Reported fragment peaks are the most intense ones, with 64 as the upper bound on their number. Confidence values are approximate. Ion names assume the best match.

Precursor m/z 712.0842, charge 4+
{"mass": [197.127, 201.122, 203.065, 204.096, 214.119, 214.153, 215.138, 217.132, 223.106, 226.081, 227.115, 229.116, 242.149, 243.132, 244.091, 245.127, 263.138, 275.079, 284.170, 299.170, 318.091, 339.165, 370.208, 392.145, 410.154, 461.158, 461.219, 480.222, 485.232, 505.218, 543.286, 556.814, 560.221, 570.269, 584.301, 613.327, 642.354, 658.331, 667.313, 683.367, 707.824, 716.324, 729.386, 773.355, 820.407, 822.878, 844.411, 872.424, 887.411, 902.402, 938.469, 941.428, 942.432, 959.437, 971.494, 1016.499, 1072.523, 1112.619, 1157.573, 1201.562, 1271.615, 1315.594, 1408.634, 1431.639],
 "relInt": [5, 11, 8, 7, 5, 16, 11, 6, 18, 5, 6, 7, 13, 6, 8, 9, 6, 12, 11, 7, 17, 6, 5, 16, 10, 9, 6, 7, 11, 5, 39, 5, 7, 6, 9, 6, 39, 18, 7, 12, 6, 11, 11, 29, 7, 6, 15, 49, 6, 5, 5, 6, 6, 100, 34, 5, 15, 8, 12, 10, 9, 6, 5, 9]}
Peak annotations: 201.122 -> int EV-CO; 203.065 -> int SD; 214.119 -> int NV; 215.138 -> int LE-CO; 226.081 -> int EN-H2O; 229.116 -> int EV; 243.132 -> int LE; 244.091 -> int EN; 263.138 -> b4-H2O^2; 275.079 -> int C[+57.0215]N; 284.170 -> y2; 318.091 -> int SDD; 461.158 -> int C[+57.0215]NW; 480.222 -> b8^2; 543.286 -> b4; 642.354 -> b5; 658.331 -> y5; 707.824 -> parent-NH3^4; 716.324 -> y11^2; 729.386 -> b6; 773.355 -> y6; 822.878 -> y13^2; 844.411 -> b7; 872.424 -> y7; 941.428 -> b8-H2O; 942.432 -> b8-H2O isotope; 959.437 -> b8; 971.494 -> y8; 1072.523 -> b9; 1157.573 -> y9; 1201.562 -> b10; 1271.615 -> y10; 1315.594 -> b11; 1431.639 -> y11
Peptide: [+57.0215]-SRLEVSDDLENVC[+57.0215]NWVVDTC[+57.0215]LHK - 50%; else SRLE[+57.0215]VSDDLENVC[+57.0215]NWVVDTC[+57.0215]LHK - 15%
The site of the modification is ambiguous.
Observed mass: 2844.308 Da

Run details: The sample material stems from Homo sapiens. Recorded for this sample: strain: HepG2; material: cell lysate; genotype: stable expression of FLAG-tagged CAD; treatment: pull-down with bait FLAG-CAD; extract: anti-FLAG M2 affinity purification, on-bead tryptic digest. The enzyme used for digestion was trypsin. Acquired on Q Exactive with HCD.